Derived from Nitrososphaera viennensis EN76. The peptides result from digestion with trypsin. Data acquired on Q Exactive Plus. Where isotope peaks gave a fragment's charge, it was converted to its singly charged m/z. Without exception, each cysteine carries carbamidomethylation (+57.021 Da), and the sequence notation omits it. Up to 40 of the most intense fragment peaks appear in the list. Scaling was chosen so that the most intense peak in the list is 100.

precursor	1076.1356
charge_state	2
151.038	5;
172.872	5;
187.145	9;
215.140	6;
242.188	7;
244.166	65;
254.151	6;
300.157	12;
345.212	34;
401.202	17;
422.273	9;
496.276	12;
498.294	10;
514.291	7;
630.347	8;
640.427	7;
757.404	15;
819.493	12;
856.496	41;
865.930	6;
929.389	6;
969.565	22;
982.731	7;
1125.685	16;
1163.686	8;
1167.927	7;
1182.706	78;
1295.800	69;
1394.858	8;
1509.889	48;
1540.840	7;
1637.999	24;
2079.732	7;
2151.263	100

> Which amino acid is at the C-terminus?
K, that is, lysine.

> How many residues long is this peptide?
It contains 21 residues.

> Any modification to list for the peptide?
No, none.

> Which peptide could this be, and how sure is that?
1) TIGELKDVLGGIVLLGEVTPK	confident, 99%

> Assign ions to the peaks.
187.145 = a2; 215.140 = b2; 242.188 = internal-LK; 244.166 = y2; 254.151 = b3-H2O; 300.157 = internal-IGE; 345.212 = y3; 401.202 = b4; 496.276 = b5-H2O; 514.291 = b5; 630.347 = y6; 757.404 = b7; 819.493 = y16++; 969.565 = b9; 1125.685 = y11; 1182.706 = y12; 1295.800 = y13; 1394.858 = y14; 1509.889 = y15; 1637.999 = y16; 2151.263 = p

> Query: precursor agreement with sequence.
The theoretical value, m/z 1076.1354, yields a relative error of +0.2 ppm.

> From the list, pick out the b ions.
b2, b4, b5, b7 and b9.

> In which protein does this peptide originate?
Aspartokinase (thrA, A0A060HPC4), residues 99 to 119.

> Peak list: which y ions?
y2, y3, y6, y11, y12, y13, y14, y15 and y16.